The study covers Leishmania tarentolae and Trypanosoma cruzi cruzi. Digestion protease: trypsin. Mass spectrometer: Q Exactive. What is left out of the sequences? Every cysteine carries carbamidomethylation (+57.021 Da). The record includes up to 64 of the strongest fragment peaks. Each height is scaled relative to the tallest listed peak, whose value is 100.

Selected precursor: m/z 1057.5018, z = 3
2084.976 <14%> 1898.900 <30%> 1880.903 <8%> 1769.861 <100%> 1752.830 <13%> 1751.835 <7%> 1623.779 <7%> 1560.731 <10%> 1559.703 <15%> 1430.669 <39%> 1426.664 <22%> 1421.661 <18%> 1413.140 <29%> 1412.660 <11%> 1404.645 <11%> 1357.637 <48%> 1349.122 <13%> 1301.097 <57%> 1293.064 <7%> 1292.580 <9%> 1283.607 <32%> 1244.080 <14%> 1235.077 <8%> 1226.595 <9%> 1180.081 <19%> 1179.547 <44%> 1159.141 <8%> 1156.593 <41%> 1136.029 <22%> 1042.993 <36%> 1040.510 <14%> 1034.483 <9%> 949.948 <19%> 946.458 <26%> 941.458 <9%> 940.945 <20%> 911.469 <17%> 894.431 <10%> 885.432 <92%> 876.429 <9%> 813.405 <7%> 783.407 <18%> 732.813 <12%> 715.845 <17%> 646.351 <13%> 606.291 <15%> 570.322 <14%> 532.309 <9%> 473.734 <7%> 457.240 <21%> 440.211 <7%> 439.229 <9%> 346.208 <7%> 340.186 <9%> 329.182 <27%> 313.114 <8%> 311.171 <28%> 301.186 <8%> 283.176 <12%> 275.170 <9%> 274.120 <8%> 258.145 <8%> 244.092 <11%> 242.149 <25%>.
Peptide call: NTLQLNESWWEPLEFGWEQHNKEQK 0.99
Chemical formula: C144H204N38O44
Residues whose order the peaks leave open: N1-L3, P12-L13, K22-E23, Q24-K25
Annotation:
int. LQ: 242.149
int. NE: 244.092
y2-NH3: 258.145
int. SW: 274.120
y2: 275.170
a3: 301.186
b3-H2O: 311.171
b3: 329.182
int. EPL: 340.186
b4-H2O: 439.229
b4-NH3: 440.211
b4: 457.240
y4: 532.309
b5: 570.322
y5: 646.351
y11++: 715.845
y6: 783.407
b7: 813.405
y14-H2O++: 876.429
y14++: 885.432
y7-NH3: 894.431
y7: 911.469
y15-H2O++: 940.945
y15++: 949.948
y16-NH3++: 1034.483
y8: 1040.510
y16++: 1042.993
y17++: 1136.029
y18++: 1179.547
y9: 1226.595
y19-H2O++: 1235.077
y19++: 1244.080
y10: 1283.607
y20-NH3++: 1292.580
y20++: 1301.097
y21-NH3++: 1349.122
y21++: 1357.637
y11-H2O: 1412.660
y22-NH3++: 1413.140
y22++: 1421.661
y11: 1430.669
y12: 1559.703
y14-H2O: 1751.835
y14-NH3: 1752.830
y14: 1769.861
y15-H2O: 1880.903
y15: 1898.900
y16: 2084.976